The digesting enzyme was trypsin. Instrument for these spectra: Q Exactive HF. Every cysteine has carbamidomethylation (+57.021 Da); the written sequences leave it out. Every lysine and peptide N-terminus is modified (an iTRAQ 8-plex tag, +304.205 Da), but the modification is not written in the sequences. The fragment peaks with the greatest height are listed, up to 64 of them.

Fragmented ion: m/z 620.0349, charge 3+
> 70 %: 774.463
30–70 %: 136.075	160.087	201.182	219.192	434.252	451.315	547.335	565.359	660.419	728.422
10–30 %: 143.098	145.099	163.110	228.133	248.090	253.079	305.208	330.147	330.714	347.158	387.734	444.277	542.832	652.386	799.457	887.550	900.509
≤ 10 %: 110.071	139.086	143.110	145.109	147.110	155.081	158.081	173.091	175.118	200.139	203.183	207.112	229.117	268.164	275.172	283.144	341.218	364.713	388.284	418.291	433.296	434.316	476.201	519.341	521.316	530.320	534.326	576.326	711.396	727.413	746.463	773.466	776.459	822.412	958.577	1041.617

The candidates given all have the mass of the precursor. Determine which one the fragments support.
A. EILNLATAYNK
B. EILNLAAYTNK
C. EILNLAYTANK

The peptide is EILNLATAYNK (A). Ion matches (b and y): 12 for A, 9 for B and 9 for C.

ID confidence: secure, 99%
Labelled peaks: imm. Y 136.075; internal AT-H2O 155.081; internal AT 173.091; internal LN-CO 200.139; internal LN 228.133; whole tag 305.208; internal ILN 341.218; y3++ 364.713; b1 434.252; y1 451.315; a2 519.341; b2 547.335; y2 565.359; b3 660.419; y3-NH3 711.396; y3 728.422; a4 746.463; b4 774.463; y4 799.457; b5 887.550; y5 900.509; b6 958.577; b7-H2O 1041.617